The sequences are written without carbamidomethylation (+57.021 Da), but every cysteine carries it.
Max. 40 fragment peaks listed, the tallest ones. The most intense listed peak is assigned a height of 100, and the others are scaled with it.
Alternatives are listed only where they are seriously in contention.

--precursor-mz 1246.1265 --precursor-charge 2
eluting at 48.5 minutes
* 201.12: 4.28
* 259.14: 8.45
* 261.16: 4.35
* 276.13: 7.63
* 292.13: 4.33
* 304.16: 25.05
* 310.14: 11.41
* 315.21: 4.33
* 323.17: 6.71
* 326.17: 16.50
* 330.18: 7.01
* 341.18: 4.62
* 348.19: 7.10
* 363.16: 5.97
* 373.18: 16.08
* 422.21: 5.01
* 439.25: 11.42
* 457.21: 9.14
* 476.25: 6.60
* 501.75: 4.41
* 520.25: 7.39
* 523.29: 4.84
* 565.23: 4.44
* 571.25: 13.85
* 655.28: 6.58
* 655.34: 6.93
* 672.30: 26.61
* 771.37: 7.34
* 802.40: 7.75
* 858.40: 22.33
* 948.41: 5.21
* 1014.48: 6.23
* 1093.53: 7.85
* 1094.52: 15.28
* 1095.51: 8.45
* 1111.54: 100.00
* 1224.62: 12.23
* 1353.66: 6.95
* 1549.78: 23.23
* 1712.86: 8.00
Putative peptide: GVFLSFQYPVEIPGVSVTNFM[Dioxidation]K [90%]
PTMs: dioxidation on M21 | Chemical formula: C117H175N25O33S | Precursor error: -4.8 ppm | Intensity explained: 81% | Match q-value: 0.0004 | Protein's organism: Flavobacterium johnsoniae | Residues the ladder does not order: G1-F3, L4-Q7, P9-V10, G14-V15, M21-K22
Marked peaks:
* 201.12: 4.28 <int. LS>
* 259.14: 8.45 <n/a>
* 261.16: 4.35 <int. FL>
* 276.13: 7.63 <int. FQ>
* 292.13: 4.33 <y(2)-H2O>
* 304.16: 25.05 <b(3)>
* 310.14: 11.41 <y(2)>
* 315.21: 4.33 <n/a>
* 323.17: 6.71 <n/a>
* 326.17: 16.50 <int. PVE>
* 330.18: 7.01 <int. FLS-H2O>
* 341.18: 4.62 <int. PGVS>
* 348.19: 7.10 <int. FLS>
* 363.16: 5.97 <int. SFQ>
* 373.18: 16.08 <n/a>
* 422.21: 5.01 <n/a>
* 439.25: 11.42 <int. PVEI>
* 457.21: 9.14 <y(3)>
* 476.25: 6.60 <int. LSFQ>
* 501.75: 4.41 <n/a>
* 520.25: 7.39 <n/a>
* 523.29: 4.84 <n/a>
* 565.23: 4.44 <n/a>
* 571.25: 13.85 <y(4)>
* 655.28: 6.58 <y(5)-NH3>
* 655.34: 6.93 <n/a>
* 672.30: 26.61 <y(5)>
* 771.37: 7.34 <y(6)>
* 802.40: 7.75 <n/a>
* 858.40: 22.33 <y(7)>
* 948.41: 5.21 <n/a>
* 1014.48: 6.23 <y(9)>
* 1093.53: 7.85 <y(10)-H2O>
* 1094.52: 15.28 <y(10)-NH3>
* 1095.51: 8.45 <n/a>
* 1111.54: 100.00 <y(10)>
* 1224.62: 12.23 <y(11)>
* 1353.66: 6.95 <y(12)>
* 1549.78: 23.23 <y(14)>
* 1712.86: 8.00 <y(15)>

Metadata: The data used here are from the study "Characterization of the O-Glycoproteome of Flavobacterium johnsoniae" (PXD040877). Sample species: Flavobacterium johnsoniae UW101. Sample conditions: strain: UW101; material: soluble fraction; extract: SDS-PAGE gel bands, trypsin digest. enzyme=trypsin. Spectra from Orbitrap Fusion Lumos.